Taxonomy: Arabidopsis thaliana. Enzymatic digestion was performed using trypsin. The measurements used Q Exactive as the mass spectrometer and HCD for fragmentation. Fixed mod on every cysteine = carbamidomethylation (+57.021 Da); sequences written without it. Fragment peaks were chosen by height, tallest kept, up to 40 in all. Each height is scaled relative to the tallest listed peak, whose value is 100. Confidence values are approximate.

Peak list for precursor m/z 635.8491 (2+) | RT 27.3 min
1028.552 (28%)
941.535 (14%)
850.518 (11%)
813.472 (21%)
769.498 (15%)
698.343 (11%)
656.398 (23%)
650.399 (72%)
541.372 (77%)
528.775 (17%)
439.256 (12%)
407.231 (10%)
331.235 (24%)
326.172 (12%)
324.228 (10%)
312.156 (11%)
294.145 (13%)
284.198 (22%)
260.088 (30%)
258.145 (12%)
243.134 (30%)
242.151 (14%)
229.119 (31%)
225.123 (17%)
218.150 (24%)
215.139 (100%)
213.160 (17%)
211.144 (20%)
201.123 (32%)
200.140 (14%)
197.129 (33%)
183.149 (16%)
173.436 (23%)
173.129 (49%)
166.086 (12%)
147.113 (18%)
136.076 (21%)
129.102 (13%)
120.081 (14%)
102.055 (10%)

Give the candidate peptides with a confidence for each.
ELSGDLDPIIAK
P(correct): 0.99

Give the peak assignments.
a1 at 102.055, y1-H2O at 129.102, y1 at 147.113, int(PI-CO) at 183.149, y2-H2O at 200.140, y2-NH3 at 201.123, int(PI) at 211.144, a2 at 215.139, y2 at 218.150, b2-H2O at 225.123, int(DL) at 229.119, b2 at 243.134, int(LSG) at 258.145, int(SGD) at 260.088, b3-H2O at 312.156, int(PII) at 324.228, int(LDP) at 326.172, y3 at 331.235, int(LDPI) at 439.256, y5 at 541.372, y6 at 656.398, y9 at 941.535

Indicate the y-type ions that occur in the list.
y1, y2, y3, y5, y6 and y9.